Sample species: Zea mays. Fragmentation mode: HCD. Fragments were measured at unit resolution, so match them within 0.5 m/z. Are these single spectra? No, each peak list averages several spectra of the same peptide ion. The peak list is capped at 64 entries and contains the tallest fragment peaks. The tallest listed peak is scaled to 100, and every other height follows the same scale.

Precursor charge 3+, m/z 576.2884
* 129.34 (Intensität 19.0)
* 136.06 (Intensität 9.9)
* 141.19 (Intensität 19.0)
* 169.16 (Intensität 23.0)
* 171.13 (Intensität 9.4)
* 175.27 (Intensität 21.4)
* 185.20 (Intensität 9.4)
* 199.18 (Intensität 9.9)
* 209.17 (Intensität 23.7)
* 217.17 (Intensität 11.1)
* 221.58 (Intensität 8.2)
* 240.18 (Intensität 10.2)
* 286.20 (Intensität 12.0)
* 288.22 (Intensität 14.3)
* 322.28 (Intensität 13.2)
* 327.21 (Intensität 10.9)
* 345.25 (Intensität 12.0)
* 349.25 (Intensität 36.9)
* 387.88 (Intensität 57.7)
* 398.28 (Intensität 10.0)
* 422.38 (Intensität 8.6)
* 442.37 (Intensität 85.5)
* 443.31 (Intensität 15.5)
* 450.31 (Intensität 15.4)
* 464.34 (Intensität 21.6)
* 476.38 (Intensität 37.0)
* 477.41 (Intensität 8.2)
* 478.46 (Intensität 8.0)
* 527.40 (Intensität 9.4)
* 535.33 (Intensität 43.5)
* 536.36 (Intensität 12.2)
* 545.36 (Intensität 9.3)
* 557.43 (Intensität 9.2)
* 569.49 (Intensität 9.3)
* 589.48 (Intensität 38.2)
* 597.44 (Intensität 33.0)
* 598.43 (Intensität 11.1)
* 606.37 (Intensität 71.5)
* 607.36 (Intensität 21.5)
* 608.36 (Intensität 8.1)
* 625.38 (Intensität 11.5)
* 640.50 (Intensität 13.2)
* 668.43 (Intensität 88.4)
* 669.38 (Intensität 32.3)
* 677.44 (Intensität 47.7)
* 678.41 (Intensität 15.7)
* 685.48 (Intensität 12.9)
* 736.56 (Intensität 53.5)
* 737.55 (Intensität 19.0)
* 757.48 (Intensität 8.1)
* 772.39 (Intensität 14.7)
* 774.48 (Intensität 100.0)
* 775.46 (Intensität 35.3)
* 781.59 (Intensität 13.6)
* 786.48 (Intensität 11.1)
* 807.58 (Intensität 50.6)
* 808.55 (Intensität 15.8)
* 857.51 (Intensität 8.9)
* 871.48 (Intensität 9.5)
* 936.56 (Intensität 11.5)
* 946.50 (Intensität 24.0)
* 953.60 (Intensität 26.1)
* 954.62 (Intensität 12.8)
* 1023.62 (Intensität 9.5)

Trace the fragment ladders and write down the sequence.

The neutral mass of the precursor (m/z 576.2884, 3+) is 1725.843 Da.

y series from the C-terminal end, starting value H2O + H+ (19.018):
y1 175.27: +156.25 = R
y3 349.25: +173.98 = possibly A + C, or S + S
y4 464.34: +115.09 = D
y5 535.33: +70.99 = A
y6 606.37: +71.04 = A
y7 677.44: +71.07 = A
y8 774.48: +97.04 = P
y10 946.50: +172.02 = possibly A + T, or D + G
What is left from the last y ion to MH+: 780.35 = residues left unassigned

b series read N-terminus first; origin at a proton (1.007):
b2 209.17: +208.16 = possibly A + H
b3 322.28: +113.11 = L/I
b? 450.31: +128.03 = possibly K/Q, or A + G
b? 597.44: +147.13 = F
b? 668.43: +70.99 = A
b? 781.59: +113.16 = L/I
b? 953.60: +172.01 = possibly A + T, or D + G

From these steps alone: <208.16>L<128.03>FAL<172.01>PAAAD<173.98>R. L stands for leucine or isoleucine, which have the same mass.

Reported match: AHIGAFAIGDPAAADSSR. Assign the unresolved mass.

Gap 208.16 -> AH (208.096)
Gap 128.03 -> GA (128.059)
Gap 172.01 -> GD (172.048)
Gap 173.98 -> SS (174.064)
The whole peptide comes to 1725.843 Da, against 1725.843 measured.

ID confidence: confident
Assignments: {"y(8)": 774.48, "b(7)": 668.43, "y(6)": 606.37, "y(8)++": 387.88, "y(7)": 677.44, "y(5)": 535.33, "y(3)": 349.25, "y(8) 13C": 775.46, "b(6)": 597.44, "b(7) 13C": 669.38, "b(10)": 953.60, "y(10)": 946.50, "b(2)": 209.17, "y(4)": 464.34, "y(6) 13C": 607.36, "y(1)": 175.27, "y(7) 13C": 678.41, "b(5)": 450.31, "b(8)": 781.59, "b(3)": 322.28, "b(10) 13C": 954.62, "y(5) 13C": 536.36, "b(6) 13C": 598.43, "a(5)": 422.38, "y(8)-NH3": 757.48}